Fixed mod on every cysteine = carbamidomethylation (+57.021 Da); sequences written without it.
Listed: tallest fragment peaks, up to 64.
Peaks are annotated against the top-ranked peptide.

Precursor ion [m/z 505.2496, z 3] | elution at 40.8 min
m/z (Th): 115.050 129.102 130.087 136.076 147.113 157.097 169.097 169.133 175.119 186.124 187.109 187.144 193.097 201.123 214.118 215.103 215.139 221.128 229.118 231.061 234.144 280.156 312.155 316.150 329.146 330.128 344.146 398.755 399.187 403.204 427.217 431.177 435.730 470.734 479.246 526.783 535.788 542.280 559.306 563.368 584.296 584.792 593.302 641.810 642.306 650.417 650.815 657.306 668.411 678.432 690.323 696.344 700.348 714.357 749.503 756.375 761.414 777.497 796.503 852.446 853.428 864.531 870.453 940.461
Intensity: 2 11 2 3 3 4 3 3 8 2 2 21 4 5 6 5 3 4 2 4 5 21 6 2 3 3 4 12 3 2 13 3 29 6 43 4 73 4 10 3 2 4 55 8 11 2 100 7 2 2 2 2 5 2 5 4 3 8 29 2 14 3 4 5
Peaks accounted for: 115.050 -> b2 | 129.102 -> GV-CO internal | 157.097 -> GV internal | 175.119 -> y1 | 186.124 -> a3 | 187.109 -> VD-CO internal | 201.123 -> LS internal | 214.118 -> b3 | 215.103 -> VD internal | 229.118 -> DL internal | 231.061 -> DD internal | 280.156 -> y4++ | 312.155 -> PVD internal | 316.150 -> DLS internal | 329.146 -> b4 | 330.128 -> VDD internal | 344.146 -> DDL internal | 399.187 -> SPVD internal | 427.217 -> y7-NH3++ | 431.177 -> DDLS internal | 435.730 -> y7++ | 470.734 -> y8-NH3++ | 479.246 -> y8++ | 526.783 -> y9-H2O++ | 535.788 -> y9++ | 542.280 -> y4-NH3 | 559.306 -> y4 | 584.296 -> y10-H2O++ | 584.792 -> y10-NH3++ | 593.302 -> y10++ | 641.810 -> y11-H2O++ | 642.306 -> y11-NH3++ | 650.815 -> y11++ | 657.306 -> y5-NH3 | 696.344 -> PVDNNR internal | 700.348 -> y12++ | 756.375 -> y6-NH3 | 852.446 -> y7-H2O | 853.428 -> y7-NH3 | 870.453 -> y7 | 940.461 -> y8-NH3
First choice: GGVDDLSPVDNNRR (0.99)
Mods: none; Chemical formula: C60H100N22O24; Explained intensity: 80%; Organism: Segatella baroniae; Order taken from the database: P8-D10, N11-R13

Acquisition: Species: Segatella baroniae B14. Sample conditions: strain: B14; material: cells; medium: M2-B. The digestion used trypsin. Instrument: Q Exactive HF, HCD.